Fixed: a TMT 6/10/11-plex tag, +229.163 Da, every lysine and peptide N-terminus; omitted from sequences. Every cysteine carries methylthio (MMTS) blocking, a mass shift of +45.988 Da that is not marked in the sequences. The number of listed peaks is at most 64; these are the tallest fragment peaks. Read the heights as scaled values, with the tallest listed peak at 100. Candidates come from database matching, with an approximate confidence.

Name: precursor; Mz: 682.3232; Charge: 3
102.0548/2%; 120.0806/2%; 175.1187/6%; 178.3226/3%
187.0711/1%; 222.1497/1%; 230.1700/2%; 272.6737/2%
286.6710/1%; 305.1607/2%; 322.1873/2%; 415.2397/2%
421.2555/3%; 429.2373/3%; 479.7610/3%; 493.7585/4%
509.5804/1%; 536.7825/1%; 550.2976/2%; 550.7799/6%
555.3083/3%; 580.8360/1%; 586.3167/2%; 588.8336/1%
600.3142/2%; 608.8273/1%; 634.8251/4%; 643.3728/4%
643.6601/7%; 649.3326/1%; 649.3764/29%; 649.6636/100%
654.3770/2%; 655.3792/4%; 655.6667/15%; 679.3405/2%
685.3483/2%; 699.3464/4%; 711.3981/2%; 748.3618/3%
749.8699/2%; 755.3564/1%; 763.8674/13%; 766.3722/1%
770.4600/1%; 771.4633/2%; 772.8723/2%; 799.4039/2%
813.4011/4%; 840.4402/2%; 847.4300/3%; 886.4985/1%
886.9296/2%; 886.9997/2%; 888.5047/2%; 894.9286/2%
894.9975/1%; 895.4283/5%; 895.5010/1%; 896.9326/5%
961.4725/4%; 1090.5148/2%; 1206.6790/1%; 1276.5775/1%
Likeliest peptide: GREVGEENVS[+79.9663]EEVFR
ID confidence: very high
Elemental formula: C80[13C]4H135N23[15N]O33P | Explained intensity: 63% | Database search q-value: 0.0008 | Taxon: Mus musculus | Observed mass: 2043.948 Da | Termini: one end was not made by the enzyme | Order not shown by the fragments: G1-R2, V4-E6
Assigned peaks: {"102.05": "imm. E", "120.08": "imm. F", "175.12": "y1", "187.07": "internal-GE", "222.15": "b2++", "230.17": "cleaved tag", "286.67": "b3++", "305.16": "y2-NH3", "322.19": "y2", "421.26": "y3", "429.24": "b6++", "493.76": "b7++", "550.30": "y4", "550.78": "b8++", "555.31": "b3-NH3", "600.31": "b9++", "634.83": "b10-H3PO4++", "649.66": "parent-H3PO4+++", "654.38": "b4-NH3", "679.34": "y5", "699.35": "b11-H3PO4++", "711.40": "b5-NH3", "748.36": "y6-H3PO4", "763.87": "b12-H3PO4++", "813.40": "b13-H3PO4++", "840.44": "b6-NH3", "847.43": "y7-H3PO4", "886.93": "b14-H3PO4++", "961.47": "y8-H3PO4", "1090.51": "y9-H3PO4", "1276.58": "y11-H3PO4"}

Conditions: Source species: Mus musculus. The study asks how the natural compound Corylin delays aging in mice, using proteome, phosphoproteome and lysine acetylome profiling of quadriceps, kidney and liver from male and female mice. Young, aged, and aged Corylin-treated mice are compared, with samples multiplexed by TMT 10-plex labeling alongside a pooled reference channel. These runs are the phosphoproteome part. The sample: strain: C57BL/6J; material: quadriceps muscle; extract: TiO2 phosphopeptide enrichment (acetyl-lysine flow-through); sex: female; mixed groups: young, aged, aged + Corylin, pooled reference. Proteins were proteolysed with trypsin. Spectra from Orbitrap Fusion Lumos.